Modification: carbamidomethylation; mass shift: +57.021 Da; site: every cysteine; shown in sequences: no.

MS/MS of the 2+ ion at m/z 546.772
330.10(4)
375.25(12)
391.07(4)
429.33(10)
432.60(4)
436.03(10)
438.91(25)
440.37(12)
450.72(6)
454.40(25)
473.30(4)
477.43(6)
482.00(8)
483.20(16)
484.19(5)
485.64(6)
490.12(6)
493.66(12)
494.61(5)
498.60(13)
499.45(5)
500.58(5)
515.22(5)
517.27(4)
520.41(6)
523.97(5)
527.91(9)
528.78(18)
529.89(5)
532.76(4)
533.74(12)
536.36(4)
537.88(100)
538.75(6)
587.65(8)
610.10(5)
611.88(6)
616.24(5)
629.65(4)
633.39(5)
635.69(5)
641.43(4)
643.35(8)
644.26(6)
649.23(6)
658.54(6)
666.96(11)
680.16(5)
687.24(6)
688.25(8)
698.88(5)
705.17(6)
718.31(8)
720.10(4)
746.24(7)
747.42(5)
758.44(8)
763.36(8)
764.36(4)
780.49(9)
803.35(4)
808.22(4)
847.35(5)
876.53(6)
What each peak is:
375.25: y3 +EAR
616.24: y5 +QL
763.36: y6 +M[Oxidation]
876.53: y7 +L
438.91: y7 2+
330.10: b3 +DTL
718.31: b6 +M[Oxidation]QL
847.35: b7 +E
537.88: prec-H2O 2+
764.36: y6 isotope
Proposed peptides: {"DTLM[Oxidation]QLEAR": "98%"}
Molecular formula: C44H77N13O17S; Monoisotopic mass: 1091.5281 Da; Matched intensity: 32%; Bonds covered: 5 of 8; Protein: asparagine--tRNA ligase (KP509_03G038800, A0A8T2V370); Residues: 301-309; Taxon: Ceratopteris richardii; Stretches of unproven order: D1-T2, Q5-L6, A8-R9

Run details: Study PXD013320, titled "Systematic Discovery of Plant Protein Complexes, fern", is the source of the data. The biological source of the sample is Ceratopteris richardii. Sample conditions: run type: fraction series; material: frond extract; extract: native extract, size exclusion chromatography. Peptides were produced with trypsin as the protease. The measurements were made on Orbitrap Fusion. Fragment masses are of low resolution, good to about 0.5 m/z.